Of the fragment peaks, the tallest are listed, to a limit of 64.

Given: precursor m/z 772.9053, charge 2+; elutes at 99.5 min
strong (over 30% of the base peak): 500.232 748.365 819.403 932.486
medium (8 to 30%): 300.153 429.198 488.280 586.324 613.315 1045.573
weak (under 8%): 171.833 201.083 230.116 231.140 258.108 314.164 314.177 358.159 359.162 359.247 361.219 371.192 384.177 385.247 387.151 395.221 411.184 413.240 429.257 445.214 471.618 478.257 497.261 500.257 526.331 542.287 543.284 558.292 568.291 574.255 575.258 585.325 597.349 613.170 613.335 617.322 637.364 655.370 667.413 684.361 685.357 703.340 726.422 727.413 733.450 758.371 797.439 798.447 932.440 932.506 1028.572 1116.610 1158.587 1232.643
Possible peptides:
#1 AELDALLAMEELAR	0.99
PTMs: none | Intensity explained: 69% | Bond coverage: 8 of 13 | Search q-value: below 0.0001 | Taxon: Schizosaccharomyces pombe | Order not fixed by the main ion series: A1-D4, L12-R14
Explained peaks: 300.153 is internal-LDA, 358.159 is internal-ELD, 359.247 is y3+, 411.184 is b4-H2O+, 413.240 is internal-LDAL, 429.198 is b4+, 445.214 is internal-LAME, 488.280 is y4+, 500.232 is b5+, 585.325 is a6+, 613.315 is b6+, 617.322 is y5+, 748.365 is y6+, 797.439 is b8+, 819.403 is y7+, 932.486 is y8+, 1045.573 is y9+, 1116.610 is y10+

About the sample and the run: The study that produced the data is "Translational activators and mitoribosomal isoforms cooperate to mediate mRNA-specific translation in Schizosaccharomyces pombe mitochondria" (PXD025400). organism=Schizosaccharomyces pombe 927. Recorded for this sample: material: mitochondria; extract: anti-cMyc immunoprecipitate. The digesting enzyme was trypsin. Acquisition instrument: timsTOF Pro.